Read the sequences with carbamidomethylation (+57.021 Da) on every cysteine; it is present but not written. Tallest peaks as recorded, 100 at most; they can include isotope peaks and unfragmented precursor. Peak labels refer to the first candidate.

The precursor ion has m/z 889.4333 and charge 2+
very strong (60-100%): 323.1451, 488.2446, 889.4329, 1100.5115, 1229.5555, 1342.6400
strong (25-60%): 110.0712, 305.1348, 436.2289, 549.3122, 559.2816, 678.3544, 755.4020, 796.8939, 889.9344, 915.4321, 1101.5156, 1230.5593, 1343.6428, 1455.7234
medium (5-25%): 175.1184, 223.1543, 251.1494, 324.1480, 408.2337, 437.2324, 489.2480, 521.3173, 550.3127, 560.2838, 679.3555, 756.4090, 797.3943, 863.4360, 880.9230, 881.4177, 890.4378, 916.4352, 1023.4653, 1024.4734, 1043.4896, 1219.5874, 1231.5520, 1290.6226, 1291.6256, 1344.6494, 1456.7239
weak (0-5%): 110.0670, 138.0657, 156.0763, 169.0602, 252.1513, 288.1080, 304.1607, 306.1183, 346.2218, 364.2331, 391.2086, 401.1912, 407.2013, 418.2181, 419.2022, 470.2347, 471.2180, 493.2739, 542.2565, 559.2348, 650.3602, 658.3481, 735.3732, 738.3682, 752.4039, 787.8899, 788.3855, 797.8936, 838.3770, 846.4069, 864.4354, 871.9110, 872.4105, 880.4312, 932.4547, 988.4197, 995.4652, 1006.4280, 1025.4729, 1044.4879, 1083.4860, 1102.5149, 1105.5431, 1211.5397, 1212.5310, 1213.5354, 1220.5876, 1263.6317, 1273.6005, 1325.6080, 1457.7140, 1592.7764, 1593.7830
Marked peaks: y1 at 175.1184; y2 at 304.1607; y4 at 488.2446; y5 at 559.2816; y6 at 658.3481; y7 at 755.4020; y8 at 915.4321; y9 at 1043.4896; y10 at 1100.5115; y11 at 1229.5555; y12 at 1342.6400; y13 at 1455.7234; y14 at 1592.7764; y14++ at 796.8939; b3 at 323.1451; b4 at 436.2289; b5 at 549.3122; b6 at 678.3544; b7 at 735.3732; b8 at 863.4360; b9 at 1023.4653; b11 at 1219.5874; b12 at 1290.6226; y4-H2O at 470.2347; y4-NH3 at 471.2180; y5-NH3 at 542.2565; y10-NH3 at 1083.4860; y11-H2O at 1211.5397; y12-NH3 at 1325.6080; y14-H2O++ at 787.8899; y14-NH3++ at 788.3855; b2-NH3 at 169.0602; b3-H2O at 305.1348; b3-NH3 at 306.1183; b4-H2O at 418.2181; b4-NH3 at 419.2022; b8-NH3 at 846.4069; b12-NH3 at 1273.6005; a4 at 408.2337; a5 at 521.3173; a6 at 650.3602; a9 at 995.4652; prec-H2O++ at 880.4312; prec-NH3++ at 880.9230; prec++ at 889.4329; int. HL-CO at 223.1543; int. HL at 251.1494; int. HLL at 364.2331; int. HLLE at 493.2739; imm. H at 110.0712; int. HL isotope at 252.1513; b3 isotope at 324.1480; b4 isotope at 437.2324; y4 isotope at 489.2480; b5 isotope at 550.3127; y5 isotope at 560.2838; b6 isotope at 679.3555; y7 isotope at 756.4090; y14++ isotope at 797.3943; y14++ 2nd isotope at 797.8936; b8 isotope at 864.4354; prec-NH3++ isotope at 881.4177; prec++ isotope at 889.9344; prec++ 2nd isotope at 890.4378; y8 isotope at 916.4352; b9 isotope at 1024.4734; b9 2nd isotope at 1025.4729; y9 isotope at 1044.4879; y10 isotope at 1101.5156; y10 2nd isotope at 1102.5149; b11 isotope at 1220.5876; y11 isotope at 1230.5593; y11 2nd isotope at 1231.5520; b12 isotope at 1291.6256; y12 isotope at 1343.6428; y12 2nd isotope at 1344.6494; y13 isotope at 1456.7239; y14 isotope at 1593.7830
What it could be:
1) GQHLLEGQCPVAPSER 99%
Precursor error: -3.2 ppm | Backbone bonds with an ion: 13 of 15 | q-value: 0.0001

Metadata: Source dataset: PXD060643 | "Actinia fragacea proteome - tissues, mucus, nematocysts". The specimen is from Actinia fragacea. Sample conditions: material: nematocysts; extract: SDT buffer protein extract, trypsin digest. The sample was digested using trypsin. Acquisition instrument: Q Exactive HF.